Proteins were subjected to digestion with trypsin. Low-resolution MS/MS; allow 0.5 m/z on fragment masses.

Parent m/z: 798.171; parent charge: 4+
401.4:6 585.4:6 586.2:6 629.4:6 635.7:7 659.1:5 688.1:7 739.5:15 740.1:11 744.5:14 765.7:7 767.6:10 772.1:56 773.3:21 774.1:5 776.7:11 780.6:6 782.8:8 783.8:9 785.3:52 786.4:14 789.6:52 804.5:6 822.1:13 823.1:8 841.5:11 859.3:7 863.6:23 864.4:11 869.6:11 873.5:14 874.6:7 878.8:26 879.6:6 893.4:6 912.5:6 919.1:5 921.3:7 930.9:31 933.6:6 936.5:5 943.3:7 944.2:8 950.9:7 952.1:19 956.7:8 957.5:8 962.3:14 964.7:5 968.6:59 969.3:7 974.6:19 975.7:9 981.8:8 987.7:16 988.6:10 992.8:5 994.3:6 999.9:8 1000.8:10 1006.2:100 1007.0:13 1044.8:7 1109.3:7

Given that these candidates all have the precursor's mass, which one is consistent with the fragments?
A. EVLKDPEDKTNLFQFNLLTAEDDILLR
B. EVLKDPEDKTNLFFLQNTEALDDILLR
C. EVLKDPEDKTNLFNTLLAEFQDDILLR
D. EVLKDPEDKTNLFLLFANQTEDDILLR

Answer: D (EVLKDPEDKTNLFLLFANQTEDDILLR). Matched b and y ions: 14 for A, 11 for B, 14 for C and 22 for D.

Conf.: high, 99%
Labelled peaks:
b26(3+)	1006.2
b25(3+)	968.6
b24(3+)	930.9
b15(2+)	878.8
b16(2+) or y16-H2O(2+)	952.1
y8	974.6
b17(2+)	987.7
y6	744.5
y7	873.5
b14(2+) or y14-H2O(2+)	822.1
b15-H2O(2+) or y22(3+)	869.6
y8 iso1	975.7
y8-NH3	957.5
b18(2+)	1044.8
y7 iso1	874.6
b5	585.4
y5	629.4
y3	401.4